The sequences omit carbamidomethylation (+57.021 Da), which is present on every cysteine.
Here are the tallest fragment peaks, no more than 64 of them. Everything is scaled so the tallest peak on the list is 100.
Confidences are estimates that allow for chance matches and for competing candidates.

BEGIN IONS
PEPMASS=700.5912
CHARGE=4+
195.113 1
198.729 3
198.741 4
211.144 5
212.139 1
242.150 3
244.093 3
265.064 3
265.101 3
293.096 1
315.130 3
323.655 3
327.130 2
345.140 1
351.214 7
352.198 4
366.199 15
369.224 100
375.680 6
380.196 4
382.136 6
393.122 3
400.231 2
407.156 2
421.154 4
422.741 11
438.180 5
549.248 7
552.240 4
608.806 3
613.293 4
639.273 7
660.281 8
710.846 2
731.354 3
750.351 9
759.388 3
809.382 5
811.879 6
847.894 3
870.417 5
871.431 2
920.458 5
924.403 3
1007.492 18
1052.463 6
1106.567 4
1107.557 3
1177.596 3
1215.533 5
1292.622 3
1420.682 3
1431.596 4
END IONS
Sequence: none found

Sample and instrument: Sample origin: Rattus norvegicus. Conditions of this sample: method: nanoLC-MS/MS, data-dependent acquisition, label-free. Proteins were digested with trypsin.